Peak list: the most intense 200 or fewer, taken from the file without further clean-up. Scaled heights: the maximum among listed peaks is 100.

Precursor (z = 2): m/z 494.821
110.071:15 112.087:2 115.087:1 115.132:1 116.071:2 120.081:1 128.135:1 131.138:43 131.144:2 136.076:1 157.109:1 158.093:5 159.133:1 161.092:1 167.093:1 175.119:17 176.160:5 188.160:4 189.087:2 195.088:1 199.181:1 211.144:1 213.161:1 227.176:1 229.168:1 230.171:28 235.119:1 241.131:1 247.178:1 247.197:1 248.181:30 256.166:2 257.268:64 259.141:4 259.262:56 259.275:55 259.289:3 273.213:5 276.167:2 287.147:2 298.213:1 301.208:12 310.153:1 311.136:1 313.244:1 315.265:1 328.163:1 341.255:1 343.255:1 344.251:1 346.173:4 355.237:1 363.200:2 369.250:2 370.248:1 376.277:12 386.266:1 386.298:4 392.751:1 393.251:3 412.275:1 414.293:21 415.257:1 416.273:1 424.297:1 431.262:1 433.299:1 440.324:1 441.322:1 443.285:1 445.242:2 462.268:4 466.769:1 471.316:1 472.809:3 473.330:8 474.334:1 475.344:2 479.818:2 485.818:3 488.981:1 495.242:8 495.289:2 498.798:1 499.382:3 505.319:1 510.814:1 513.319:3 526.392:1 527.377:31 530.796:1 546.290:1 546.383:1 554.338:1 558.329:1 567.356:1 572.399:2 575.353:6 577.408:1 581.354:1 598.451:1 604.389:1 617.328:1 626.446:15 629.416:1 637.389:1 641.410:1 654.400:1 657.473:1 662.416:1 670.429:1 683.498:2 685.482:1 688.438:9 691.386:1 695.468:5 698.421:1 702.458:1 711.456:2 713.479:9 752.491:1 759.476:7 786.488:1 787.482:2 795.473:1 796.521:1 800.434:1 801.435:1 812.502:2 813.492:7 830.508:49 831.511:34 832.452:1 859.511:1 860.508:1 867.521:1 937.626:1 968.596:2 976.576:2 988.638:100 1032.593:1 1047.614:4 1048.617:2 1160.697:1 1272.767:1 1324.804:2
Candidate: [+229.1629]-AIIVSTR
Estimated confidence: 0.99
Modifications: a TMT 6/10/11-plex tag on the N-terminus
Molecular formula: C41[13C]4H82N11[15N]O12
Bonds covered: 6 of 6
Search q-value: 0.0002
Protein: Uncharacterized protein YybI (yybI, P37495)
Location: 34-40
Species: Bacillus subtilis
Annotation:
ion	m/z
y1	175.119
y2	276.167
y3	363.200
y4	462.268
y5	575.353
y6	688.438
b1	301.208
b2	414.293
b3	527.377
b4	626.446
b5	713.479
y1-H2O	157.109
y1-NH3	158.093
y2-NH3	259.141
y3-NH3	346.173
y4-NH3	445.242
y5-NH3	558.329
y6-H2O	670.429
b5-H2O	695.468
b6-H2O	796.521
a1	273.213
a2	386.298
a3	499.382
a4	598.451
a5	685.482
parent-H2O++	485.818
parent	988.638
R-NH3 immonium	112.087
intact tag	230.171
reporter ion	128.135
reporter ion	131.138
reporter ion	131.144

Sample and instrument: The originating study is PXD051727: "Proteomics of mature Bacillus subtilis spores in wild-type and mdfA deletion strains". Sample: Bacillus subtilis PY79. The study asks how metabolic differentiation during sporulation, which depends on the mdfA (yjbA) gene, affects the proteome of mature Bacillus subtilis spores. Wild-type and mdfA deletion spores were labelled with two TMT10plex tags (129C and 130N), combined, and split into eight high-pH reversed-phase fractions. Conditions of this sample: strain: PY79; material: mature spores; extract: high pH reversed-phase peptide fraction; fraction: 7. Enzyme used for proteolysis: trypsin. Spectra from Orbitrap Fusion.